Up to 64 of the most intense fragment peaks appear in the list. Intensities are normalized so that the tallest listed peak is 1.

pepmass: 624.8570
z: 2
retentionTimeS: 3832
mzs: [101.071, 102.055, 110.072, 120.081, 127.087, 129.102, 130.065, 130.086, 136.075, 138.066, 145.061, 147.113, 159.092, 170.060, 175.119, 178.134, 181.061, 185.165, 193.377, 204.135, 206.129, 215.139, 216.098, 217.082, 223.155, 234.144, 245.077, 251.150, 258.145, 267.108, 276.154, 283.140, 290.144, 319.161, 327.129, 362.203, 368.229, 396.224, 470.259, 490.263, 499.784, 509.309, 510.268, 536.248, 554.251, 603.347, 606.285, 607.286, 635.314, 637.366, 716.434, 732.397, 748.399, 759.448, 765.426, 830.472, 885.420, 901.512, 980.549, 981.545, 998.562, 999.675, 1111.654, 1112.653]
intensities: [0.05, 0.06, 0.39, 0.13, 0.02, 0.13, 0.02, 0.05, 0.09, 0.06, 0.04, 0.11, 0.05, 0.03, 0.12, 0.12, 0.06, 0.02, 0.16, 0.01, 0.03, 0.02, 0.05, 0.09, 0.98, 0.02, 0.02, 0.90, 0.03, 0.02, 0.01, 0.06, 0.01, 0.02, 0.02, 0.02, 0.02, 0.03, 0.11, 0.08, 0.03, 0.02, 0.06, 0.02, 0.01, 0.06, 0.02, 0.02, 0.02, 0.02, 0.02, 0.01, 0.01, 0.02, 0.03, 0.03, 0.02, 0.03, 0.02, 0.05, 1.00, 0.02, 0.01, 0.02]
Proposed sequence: HLPANLLQGASK
Confidence: 99%
Other contenders: none close
PTMs: none
Elemental formula: C55H93N17O16
Theoretical neutral mass: 1247.6986 Da
Intensity explained: 71%
Backbone bonds with an ion: 10 of 11
Source protein: Leucine-rich alpha-2-glycoprotein (LRG1, P02750)
Order taken from the database: G9-A10
Ion assignments: 101.071 (immonium Q) | 110.072 (immonium H) | 129.102 (y1-H2O) | 130.086 (y1-NH3) | 147.113 (y1) | 216.098 (internal GAS) | 223.155 (a2) | 234.144 (y2) | 251.150 (b2) | 283.140 (internal PAN) | 362.203 (y4) | 396.224 (internal LPAN) | 490.263 (y5) | 499.784 (y10 2+) | 509.309 (internal PANLL) | 603.347 (y6) | 637.366 (internal PANLLQ) | 716.434 (y7) | 759.448 (b7) | 830.472 (y8) | 901.512 (y9) | 980.549 (y10-H2O) | 998.562 (y10) | 1111.654 (y11)

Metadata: Sample species: Homo sapiens. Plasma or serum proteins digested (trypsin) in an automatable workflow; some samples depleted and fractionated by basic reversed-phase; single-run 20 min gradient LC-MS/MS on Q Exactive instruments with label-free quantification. Experimental condition: extract: depleted plasma, basic reversed-phase peptide fraction; fraction: 3. Note that fragmentation was by HCD.